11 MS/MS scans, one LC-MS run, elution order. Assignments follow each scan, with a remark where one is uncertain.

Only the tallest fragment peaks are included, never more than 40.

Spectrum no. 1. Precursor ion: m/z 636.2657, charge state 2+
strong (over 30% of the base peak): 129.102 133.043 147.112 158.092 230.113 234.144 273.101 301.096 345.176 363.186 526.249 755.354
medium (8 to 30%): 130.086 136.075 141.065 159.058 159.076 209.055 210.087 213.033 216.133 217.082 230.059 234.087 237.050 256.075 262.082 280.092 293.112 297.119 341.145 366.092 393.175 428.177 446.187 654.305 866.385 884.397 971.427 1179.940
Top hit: [+26.0157]-NC[+57.0215]SETQYESK
Estimated confidence: high, 90%
Peak assignments: 129.102 y1-H2O, 130.086 y1-NH3, 133.043 immonium C(cam), 136.075 immonium Y, 141.065 b1, 147.112 y1, 216.133 y2-H2O, 217.082 SE internal, 230.113 TQ internal, 234.144 y2, 273.101 a2, 293.112 YE internal, 301.096 b2, 345.176 y3-H2O, 363.186 y3, 393.175 TQY internal, 446.187 SETQ internal, 526.249 y4, 654.305 y5, 755.354 y6, 866.385 y7-H2O, 884.397 y7, 971.427 y8

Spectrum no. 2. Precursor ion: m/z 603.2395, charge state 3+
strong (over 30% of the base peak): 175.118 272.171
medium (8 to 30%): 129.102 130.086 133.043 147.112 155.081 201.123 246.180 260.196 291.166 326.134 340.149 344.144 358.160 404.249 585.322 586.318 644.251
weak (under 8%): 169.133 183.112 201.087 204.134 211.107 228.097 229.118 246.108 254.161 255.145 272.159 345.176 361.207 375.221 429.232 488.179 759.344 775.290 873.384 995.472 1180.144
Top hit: unidentified

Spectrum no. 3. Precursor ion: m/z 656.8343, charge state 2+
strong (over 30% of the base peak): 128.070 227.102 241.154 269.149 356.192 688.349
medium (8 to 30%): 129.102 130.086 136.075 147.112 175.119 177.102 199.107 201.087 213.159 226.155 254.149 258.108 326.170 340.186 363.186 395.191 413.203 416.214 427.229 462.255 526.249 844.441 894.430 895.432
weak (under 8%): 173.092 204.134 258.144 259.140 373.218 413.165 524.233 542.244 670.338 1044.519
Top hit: [+26.0157]-LEAEGVPEVSEK
Estimated confidence: high, 90%
Peak assignments: 129.102 y1-H2O, 130.086 y1-NH3, 147.112 y1, 173.092 EA-CO internal, 199.107 PE-CO internal, 201.087 EA internal, 227.102 PE internal, 241.154 a2, 254.149 GVP internal, 258.108 AEG internal, 258.144 y2-H2O, 269.149 b2, 326.170 VPE internal, 340.186 b3, 363.186 y3, 413.203 PEVS internal, 462.255 y4, 526.249 b5, 542.244 PEVSE internal, 670.338 y6-H2O, 688.349 y6, 844.441 y8, 1044.519 y10

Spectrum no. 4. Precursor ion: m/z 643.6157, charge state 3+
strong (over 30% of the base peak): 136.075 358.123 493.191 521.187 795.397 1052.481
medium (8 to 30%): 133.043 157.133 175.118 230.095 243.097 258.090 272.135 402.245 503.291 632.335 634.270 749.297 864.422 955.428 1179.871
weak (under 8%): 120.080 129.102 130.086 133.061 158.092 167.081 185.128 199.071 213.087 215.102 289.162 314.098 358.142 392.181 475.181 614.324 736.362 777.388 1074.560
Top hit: [+26.0157]-TDDYLDQPC[+57.0215]YETINR
Estimated confidence: high, 90%
Peak assignments: 133.043 immonium C(cam), 136.075 immonium Y, 158.092 y1-NH3, 175.118 y1, 215.102 a2, 230.095 PC[+57.0215]-CO internal, 243.097 b2, 258.090 PC[+57.0215] internal, 272.135 y2-NH3, 289.162 y2, 358.123 b3, 392.181 DYL internal, 402.245 y3, 493.191 a4, 503.291 y4, 521.187 b4, 614.324 y5-H2O, 632.335 y5, 634.270 b5, 749.297 b6, 777.388 y6-H2O, 795.397 y6, 955.428 y7, 1052.481 y8

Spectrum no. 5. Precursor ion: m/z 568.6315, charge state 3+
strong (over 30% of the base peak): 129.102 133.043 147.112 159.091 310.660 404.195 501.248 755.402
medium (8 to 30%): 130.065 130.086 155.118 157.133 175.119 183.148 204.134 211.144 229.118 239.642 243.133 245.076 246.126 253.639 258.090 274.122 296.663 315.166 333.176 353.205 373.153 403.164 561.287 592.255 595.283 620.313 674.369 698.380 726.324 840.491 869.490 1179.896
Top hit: [+26.0157]-IATGHNIIDELPPC[+57.0215]K
Estimated confidence: low, 40%
Alternatives: something else, low, 60%
Peak assignments: 129.102 y1-H2O, 130.086 y1-NH3, 133.043 immonium C(cam), 147.112 y1, 183.148 a2, 211.144 b2, 253.639 b5^2, 310.660 b6^2, 404.195 y3, 501.248 y4, 620.313 b6

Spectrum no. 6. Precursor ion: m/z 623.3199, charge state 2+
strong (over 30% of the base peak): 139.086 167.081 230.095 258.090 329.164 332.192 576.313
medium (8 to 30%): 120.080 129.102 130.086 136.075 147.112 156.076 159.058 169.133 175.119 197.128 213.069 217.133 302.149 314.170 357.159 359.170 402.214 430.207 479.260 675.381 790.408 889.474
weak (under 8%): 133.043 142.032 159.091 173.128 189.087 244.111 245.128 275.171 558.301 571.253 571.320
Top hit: [+26.0157]-C[+57.0215]AVVDVPFGGAK
Estimated confidence: high, 85%
Alternatives: something else, very low, 15%
Peak assignments: 120.080 immonium F, 129.102 y1-H2O, 130.086 y1-NH3, 133.043 immonium C(cam), 147.112 y1, 159.058 a1, 169.133 VP-CO internal, 197.128 VP internal, 217.133 PF-CO internal, 230.095 a2, 245.128 PF internal, 258.090 b2, 275.171 y3, 302.149 PFG internal, 314.170 VVD internal, 329.164 a3, 332.192 y4, 357.159 b3, 359.170 PFGG internal, 430.207 PFGGA internal, 479.260 y5, 571.253 b5, 576.313 y6, 675.381 y7, 790.408 y8, 889.474 y9

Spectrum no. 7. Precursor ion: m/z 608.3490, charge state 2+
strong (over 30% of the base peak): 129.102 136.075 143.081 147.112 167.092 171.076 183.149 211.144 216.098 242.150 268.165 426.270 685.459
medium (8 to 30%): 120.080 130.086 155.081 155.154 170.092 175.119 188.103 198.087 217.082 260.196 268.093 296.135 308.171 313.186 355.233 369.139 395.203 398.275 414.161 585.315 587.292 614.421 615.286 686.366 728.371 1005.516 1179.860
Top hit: [+57.0215]-GTDTVAGLALIK
Estimated confidence: very low, 35%
Alternatives: something else, moderate, 65%
Peak assignments: 129.102 y1-H2O, 130.086 y1-NH3, 147.112 y1, 188.103 a2, 198.087 b2-H2O, 216.098 b2, 242.150 AGL internal, 260.196 y2, 313.186 AGLA internal, 355.233 GLAL internal, 414.161 b4-H2O, 614.421 y6, 685.459 y7

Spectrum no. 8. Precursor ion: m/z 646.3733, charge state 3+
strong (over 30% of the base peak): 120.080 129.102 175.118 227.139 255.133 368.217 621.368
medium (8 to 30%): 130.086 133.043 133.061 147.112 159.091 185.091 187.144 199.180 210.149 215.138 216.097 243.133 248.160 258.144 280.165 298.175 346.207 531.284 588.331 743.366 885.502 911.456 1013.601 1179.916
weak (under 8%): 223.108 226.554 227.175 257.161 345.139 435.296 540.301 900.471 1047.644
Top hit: [+26.0157]-LDIIETNVKPSILEAQK
Estimated confidence: low, 40%
Alternatives: something else, low, 60%
Peak assignments: 129.102 y1-H2O, 130.086 y1-NH3, 147.112 y1, 185.091 PS internal, 199.180 II-CO internal, 215.138 IE-CO internal, 216.097 TN internal, 227.139 a2, 227.175 II internal, 243.133 IE internal, 255.133 b2, 257.161 y2-H2O, 258.144 y2-NH3, 280.165 PSI-H2O internal, 298.175 PSI internal, 345.139 ETN internal, 346.207 y3, 368.217 b3, 540.301 PSILE internal, 588.331 y5, 885.502 y8, 1013.601 y9

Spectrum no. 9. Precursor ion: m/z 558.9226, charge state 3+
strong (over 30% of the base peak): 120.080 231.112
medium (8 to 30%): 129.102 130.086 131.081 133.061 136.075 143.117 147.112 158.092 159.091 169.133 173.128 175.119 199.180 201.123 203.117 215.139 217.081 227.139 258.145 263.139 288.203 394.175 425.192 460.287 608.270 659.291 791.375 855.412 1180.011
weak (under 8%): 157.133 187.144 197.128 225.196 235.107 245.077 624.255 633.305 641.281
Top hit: [+26.0157]-FGYVDFESAEDLEK
Estimated confidence: low, 40%
Alternatives: something else, low, 60%
Peak assignments: 120.080 immonium F, 129.102 y1-H2O, 130.086 y1-NH3, 136.075 immonium Y, 147.112 y1, 203.117 a2, 217.081 ES internal, 231.112 b2, 245.077 ED internal, 258.145 y2-H2O, 263.139 YV internal, 394.175 b3, 608.270 b5, 633.305 y5, 791.375 y7

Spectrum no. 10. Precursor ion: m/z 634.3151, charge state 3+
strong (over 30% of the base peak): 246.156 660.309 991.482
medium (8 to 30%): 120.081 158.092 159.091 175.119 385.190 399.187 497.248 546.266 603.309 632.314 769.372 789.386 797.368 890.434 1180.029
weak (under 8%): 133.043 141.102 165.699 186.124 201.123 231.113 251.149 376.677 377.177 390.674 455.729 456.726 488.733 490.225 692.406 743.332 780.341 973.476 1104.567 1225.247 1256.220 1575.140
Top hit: [+26.0157]-RDTFNHLTTWLEDAR
Estimated confidence: high, 85%
Alternatives: something else, very low, 15%
Peak assignments: 120.081 immonium F, 158.092 y1-NH3, 159.091 immonium W, 175.119 y1, 246.156 y2, 251.149 HL internal, 390.674 b6-NH3^2, 399.187 b6^2, 455.729 b7^2, 490.225 y4, 497.248 b8-H2O^2, 546.266 b4, 603.309 y5, 632.314 a5, 660.309 b5, 769.372 a6, 780.341 b6-NH3, 789.386 y6, 797.368 b6, 890.434 y7, 973.476 y8-H2O, 991.482 y8, 1104.567 y9

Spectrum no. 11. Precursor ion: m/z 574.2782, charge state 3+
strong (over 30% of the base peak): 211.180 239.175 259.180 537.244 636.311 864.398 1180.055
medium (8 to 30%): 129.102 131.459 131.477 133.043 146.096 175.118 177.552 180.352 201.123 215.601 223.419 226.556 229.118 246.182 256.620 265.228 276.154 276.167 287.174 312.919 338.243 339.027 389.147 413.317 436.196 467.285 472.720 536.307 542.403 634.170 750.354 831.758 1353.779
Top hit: [+26.0157]-LVVEC[+57.0215]VMNNVTC[+57.0215]TR
Estimated confidence: high, 85%
Alternatives: something else, very low, 15%
Peak assignments: 133.043 immonium C(cam), 175.118 y1, 201.123 VT internal, 211.180 a2, 229.118 VE internal, 239.175 b2, 276.167 y2, 338.243 b3, 389.147 VEC[+57.0215] internal, 436.196 y3, 467.285 b4, 537.244 y4, 636.311 y5, 750.354 y6, 864.398 y7

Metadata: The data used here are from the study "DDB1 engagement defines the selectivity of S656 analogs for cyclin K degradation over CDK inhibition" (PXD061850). The sample comes from Homo sapiens. The sample: strain: OCI-AML5; material: cells. Digestion of the proteins employed trypsin. Spectra were recorded on Q Exactive HF using HCD fragmentation.